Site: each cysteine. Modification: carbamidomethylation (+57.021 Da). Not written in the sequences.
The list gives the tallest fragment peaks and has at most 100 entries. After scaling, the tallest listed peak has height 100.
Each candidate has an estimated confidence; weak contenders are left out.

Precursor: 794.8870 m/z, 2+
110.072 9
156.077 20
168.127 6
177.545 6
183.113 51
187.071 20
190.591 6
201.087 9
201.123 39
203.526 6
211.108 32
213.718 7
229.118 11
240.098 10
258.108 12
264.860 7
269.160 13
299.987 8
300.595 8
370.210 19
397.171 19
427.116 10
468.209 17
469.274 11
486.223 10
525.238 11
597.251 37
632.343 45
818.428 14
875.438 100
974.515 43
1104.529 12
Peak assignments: y1 156.077, y2 269.160, y3 370.210, y4 469.274, y5 632.343, y6 818.428, y7 875.438, y8 974.515, b2 229.118, b5 486.223, b2-H2O 211.108, b4-H2O 397.171, b5-H2O 468.209, b6-H2O 597.251, a2 201.123, int(EG) 187.071, int(AE) 201.087, int(EGA-H2O) 240.098, int(EGA) 258.108, immonium H 110.072
First choice: EVEGAEVGWYVTLH (0.99)
Formula: C73H105N17O23
Calculated monoisotopic mass: 1587.7569 Da
Protein: Pre-rRNA-processing protein TSR1 homolog (TSR1, Q2NL82)
Taxon: Homo sapiens
Measured neutral mass: 1587.759 Da
Stretches of unproven order: E1-V2, E3-A5

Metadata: This sample is of Homo sapiens origin. Ion dissociation was performed by HCD.